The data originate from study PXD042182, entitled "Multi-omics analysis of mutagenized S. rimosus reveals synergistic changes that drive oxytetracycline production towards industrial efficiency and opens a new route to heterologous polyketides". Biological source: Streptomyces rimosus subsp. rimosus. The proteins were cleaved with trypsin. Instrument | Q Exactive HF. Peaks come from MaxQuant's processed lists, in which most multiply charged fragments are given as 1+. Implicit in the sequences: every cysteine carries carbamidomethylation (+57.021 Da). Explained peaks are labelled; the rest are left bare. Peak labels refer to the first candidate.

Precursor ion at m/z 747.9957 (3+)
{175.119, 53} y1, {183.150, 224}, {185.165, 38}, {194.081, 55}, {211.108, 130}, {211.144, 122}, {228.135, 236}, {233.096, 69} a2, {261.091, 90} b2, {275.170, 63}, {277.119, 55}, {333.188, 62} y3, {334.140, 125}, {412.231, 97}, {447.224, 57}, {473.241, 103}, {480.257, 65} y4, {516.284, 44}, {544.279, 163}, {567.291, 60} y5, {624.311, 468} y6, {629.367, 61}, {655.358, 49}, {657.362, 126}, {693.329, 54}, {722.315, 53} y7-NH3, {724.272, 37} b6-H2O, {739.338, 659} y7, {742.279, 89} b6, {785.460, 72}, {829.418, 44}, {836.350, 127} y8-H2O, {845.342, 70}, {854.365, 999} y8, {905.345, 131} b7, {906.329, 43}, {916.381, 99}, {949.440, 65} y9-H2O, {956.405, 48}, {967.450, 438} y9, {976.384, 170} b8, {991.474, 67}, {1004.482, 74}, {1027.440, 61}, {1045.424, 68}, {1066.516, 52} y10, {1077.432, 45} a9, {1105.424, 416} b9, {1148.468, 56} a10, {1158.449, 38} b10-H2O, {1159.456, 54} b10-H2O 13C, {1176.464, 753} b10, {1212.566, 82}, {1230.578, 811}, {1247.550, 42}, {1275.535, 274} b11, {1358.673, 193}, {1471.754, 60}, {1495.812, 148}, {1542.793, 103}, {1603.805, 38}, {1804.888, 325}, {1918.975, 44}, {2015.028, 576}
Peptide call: MENETHYAEAVIDN(+0.98)GSFGTR
Conf.: near certain
Elemental formula: C94H140N26O36S | Calculated monoisotopic mass: 2240.9644 Da | Precursor error: +0.4 ppm | Bonds covered: 14 of 19 | Protein match: Polyribonucleotide nucleotidyltransferase (pnp, A0ABY3YWZ8) | Protein positions: 1-20 | Species: Streptomyces rimosus